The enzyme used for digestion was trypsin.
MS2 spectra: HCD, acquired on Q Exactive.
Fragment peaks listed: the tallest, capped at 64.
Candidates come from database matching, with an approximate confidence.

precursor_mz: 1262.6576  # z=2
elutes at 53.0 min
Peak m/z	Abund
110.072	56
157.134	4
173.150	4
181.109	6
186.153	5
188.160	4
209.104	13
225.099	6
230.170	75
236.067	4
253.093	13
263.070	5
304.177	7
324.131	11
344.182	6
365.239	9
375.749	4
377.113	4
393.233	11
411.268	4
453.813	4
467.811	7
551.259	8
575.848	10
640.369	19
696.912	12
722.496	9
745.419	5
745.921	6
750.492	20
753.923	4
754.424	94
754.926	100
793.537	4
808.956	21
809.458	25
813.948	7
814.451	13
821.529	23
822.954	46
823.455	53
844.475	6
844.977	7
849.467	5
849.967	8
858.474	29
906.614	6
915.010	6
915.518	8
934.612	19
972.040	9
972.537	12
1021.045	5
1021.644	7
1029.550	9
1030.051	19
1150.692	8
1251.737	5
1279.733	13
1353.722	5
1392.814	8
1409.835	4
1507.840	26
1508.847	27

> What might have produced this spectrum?
1. (tmt)-YK(tmt)AISEELDHALNDM(ox)TSI: 0.99

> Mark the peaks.
imm. H = 110.072, internal HA-CO = 181.109, internal HA = 209.104, internal DH-CO = 225.099, cleaved tag = 230.170, internal DH = 253.093, internal DM(ox) = 263.070, internal DHA = 324.131, a1 = 365.239, internal NDM(ox) = 377.113, b1 = 393.233, a2 = 722.496, b9-H2O(2+) = 745.419, b9-H2O(2+) 13C = 745.921, b2 = 750.492, b9(2+) = 754.424, b9(2+) 13C = 754.926, a3 = 793.537, b10-H2O(2+) = 813.948, b10-H2O(2+) 13C = 814.451, b3 = 821.529, b10(2+) = 822.954, b10(2+) 13C = 823.455, b11-H2O(2+) = 849.467, b11-NH3(2+) = 849.967, b11(2+) = 858.474, a4 = 906.614, b12(2+) = 915.010, b12(2+) 13C = 915.518, b4 = 934.612, b13(2+) = 972.040, b13(2+) 13C = 972.537, b14-NH3(2+) = 1021.045, b5 = 1021.644, b14(2+) = 1029.550, b14(2+) 13C = 1030.051, b6 = 1150.692, a7 = 1251.737, b7 = 1279.733, b8 = 1392.814, b9 = 1507.840, b9 13C = 1508.847